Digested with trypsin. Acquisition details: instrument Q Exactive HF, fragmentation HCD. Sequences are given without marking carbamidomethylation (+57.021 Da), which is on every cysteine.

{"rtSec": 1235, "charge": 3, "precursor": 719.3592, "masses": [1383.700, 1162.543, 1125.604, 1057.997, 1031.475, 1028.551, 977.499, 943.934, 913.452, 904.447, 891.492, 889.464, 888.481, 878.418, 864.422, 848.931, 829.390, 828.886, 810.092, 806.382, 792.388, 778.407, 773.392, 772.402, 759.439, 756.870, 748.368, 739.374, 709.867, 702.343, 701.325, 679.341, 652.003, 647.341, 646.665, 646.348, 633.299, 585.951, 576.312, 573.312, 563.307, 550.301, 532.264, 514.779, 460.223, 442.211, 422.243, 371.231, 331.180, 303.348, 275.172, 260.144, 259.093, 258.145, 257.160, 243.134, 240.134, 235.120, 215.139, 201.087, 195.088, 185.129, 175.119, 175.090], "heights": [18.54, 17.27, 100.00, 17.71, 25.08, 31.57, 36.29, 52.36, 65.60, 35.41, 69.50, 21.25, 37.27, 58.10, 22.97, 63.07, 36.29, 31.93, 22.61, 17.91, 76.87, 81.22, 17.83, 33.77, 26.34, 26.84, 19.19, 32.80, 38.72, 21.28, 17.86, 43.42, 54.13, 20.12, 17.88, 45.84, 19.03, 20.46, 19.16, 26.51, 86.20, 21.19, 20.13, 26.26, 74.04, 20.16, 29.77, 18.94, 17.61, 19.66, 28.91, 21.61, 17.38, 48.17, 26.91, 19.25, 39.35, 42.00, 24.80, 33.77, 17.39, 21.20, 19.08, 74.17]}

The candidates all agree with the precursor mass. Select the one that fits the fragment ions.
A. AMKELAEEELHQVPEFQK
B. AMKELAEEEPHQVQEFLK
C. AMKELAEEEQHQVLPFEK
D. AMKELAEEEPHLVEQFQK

D

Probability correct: 99%
Marked peaks: 175.090 [a2], 185.129 [internal-LA], 201.087 [internal-AE], 215.139 [internal-EL-CO], 235.120 [internal-PH], 243.134 [internal-EL], 257.160 [y2-H2O], 258.145 [y2-NH3], 259.093 [internal-EE], 260.144 [internal-MK], 275.172 [y2], 331.180 [b3], 371.231 [internal-KEL], 422.243 [y3], 442.211 [b4-H2O], 460.223 [b4], 514.779 [y8++], 550.301 [y4], 563.307 [y9++], 573.312 [b5], 576.312 [internal-PHLVE], 633.299 [b11++], 652.003 [y16+++], 679.341 [y5], 739.374 [b13++], 748.368 [y12-NH3++], 756.870 [y12++], 773.392 [b7], 778.407 [y6], 792.388 [y13++], 848.931 [y14++], 891.492 [y7], 904.447 [y15-H2O++], 913.452 [y15++], 977.499 [y16++], 1028.551 [y8], 1031.475 [b9], 1125.604 [y9], 1383.700 [y11]